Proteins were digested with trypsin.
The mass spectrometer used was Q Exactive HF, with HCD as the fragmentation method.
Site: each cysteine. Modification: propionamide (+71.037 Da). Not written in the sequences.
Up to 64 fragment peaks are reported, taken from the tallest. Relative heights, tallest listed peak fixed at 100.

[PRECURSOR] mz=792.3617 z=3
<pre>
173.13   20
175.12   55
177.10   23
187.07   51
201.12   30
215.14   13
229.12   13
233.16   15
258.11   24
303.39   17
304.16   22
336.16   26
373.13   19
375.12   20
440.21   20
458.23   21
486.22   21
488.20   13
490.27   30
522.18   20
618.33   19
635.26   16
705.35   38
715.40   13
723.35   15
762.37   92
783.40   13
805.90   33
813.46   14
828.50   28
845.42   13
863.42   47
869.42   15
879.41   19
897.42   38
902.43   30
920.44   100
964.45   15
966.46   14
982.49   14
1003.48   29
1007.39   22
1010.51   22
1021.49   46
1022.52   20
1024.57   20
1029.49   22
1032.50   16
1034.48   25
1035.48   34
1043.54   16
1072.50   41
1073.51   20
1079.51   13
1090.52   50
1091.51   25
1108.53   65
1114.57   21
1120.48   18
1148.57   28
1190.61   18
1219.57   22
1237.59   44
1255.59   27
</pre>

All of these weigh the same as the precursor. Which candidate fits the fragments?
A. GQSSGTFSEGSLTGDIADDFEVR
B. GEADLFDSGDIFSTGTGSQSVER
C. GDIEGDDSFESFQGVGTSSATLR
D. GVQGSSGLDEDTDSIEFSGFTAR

Answer: B
Match counts for b and y ions: 3 for A, 16 for B, 1 for C and 2 for D.

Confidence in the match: 99%
Annotation:
* 175.12 = y1
* 187.07 = b2
* 201.12 = internal DL-CO
* 229.12 = internal DL
* 258.11 = b3
* 304.16 = y2
* 336.16 = internal FST
* 373.13 = b4
* 375.12 = internal DSGD
* 458.23 = a5
* 486.22 = b5
* 490.27 = y4
* 705.35 = y6
* 762.37 = y7
* 845.42 = y8-H2O
* 863.42 = y8
* 902.43 = y9-H2O
* 920.44 = y9
* 1003.48 = y10-H2O
* 1007.39 = b10
* 1021.49 = y10
* 1090.52 = y11-H2O
* 1091.51 = y11-NH3
* 1108.53 = y11
* 1120.48 = b11
* 1237.59 = y12-H2O
* 1255.59 = y12